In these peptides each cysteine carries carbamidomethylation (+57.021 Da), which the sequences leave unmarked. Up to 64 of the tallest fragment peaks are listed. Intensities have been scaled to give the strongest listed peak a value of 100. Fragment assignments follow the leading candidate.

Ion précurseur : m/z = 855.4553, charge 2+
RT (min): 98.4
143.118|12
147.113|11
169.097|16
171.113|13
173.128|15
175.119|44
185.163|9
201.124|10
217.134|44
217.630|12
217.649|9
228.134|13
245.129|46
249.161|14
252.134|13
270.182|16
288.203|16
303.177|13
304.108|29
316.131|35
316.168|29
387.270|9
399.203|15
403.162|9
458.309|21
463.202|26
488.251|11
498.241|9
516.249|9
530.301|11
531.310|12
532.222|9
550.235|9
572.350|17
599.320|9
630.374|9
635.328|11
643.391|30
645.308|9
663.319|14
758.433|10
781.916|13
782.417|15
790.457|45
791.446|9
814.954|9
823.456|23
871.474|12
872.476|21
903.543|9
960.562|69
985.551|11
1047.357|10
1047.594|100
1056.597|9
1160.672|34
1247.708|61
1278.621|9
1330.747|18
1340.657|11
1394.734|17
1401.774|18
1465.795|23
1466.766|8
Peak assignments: y1 +R (175.119) | y2 +L (288.203) | y3 +V (387.270) | y4 +A (458.309) | y5 +N (572.350) | y6 +A (643.391) | y7 +F (790.457) | y8 +L (903.543) | y9 +G (960.562) | y10 +S (1047.594) | y11 +L (1160.672) | y12 +S (1247.708) | y13 +M(+15.99) (1394.734) | y14 +A (1465.795) | y15^2 +P (781.916) | b2 +FP (245.129) | b3 +A (316.168) | b4 +M(+15.99) (463.202) | b5 +S (550.235) | b6 +L (663.319) | y13-CH4SO (1330.747) | b4-CH4SO (399.203) | b5-H2O (532.222) | b6-CH4SO (599.320) | b6-H2O (645.308) | a2 (217.134) | p-CH4SO^2 (823.456) | GL-CO internal (143.118) | PA internal (169.097) | GL internal (171.113) | SL-CO internal (173.128) | SL internal (201.124) | PAM(+15.99) internal (316.131) | PAM(+15.99)S internal (403.162) | PAM(+15.99)SL internal (516.249) | y15^2+i (782.417)
Potential peptides: {"FPAM(+15.99)SLSGLFANAVLR": "99%"}
Mods: oxidation on M4
Monoisotopic mass: 1708.8971 Da
Precursor mass error: -0.6 ppm
Share of listed intensity explained: 72%
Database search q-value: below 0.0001
Measured neutral mass: 1708.896 Da
Stretches of unproven order: none

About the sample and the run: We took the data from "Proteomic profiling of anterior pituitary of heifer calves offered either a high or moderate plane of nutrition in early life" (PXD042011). Origin (species): Bos taurus. Sample conditions: material: anterior pituitary; time: 21 weeks of age. Protease for the digest: trypsin. Fragment spectra were generated by HCD and measured on Q Exactive HF.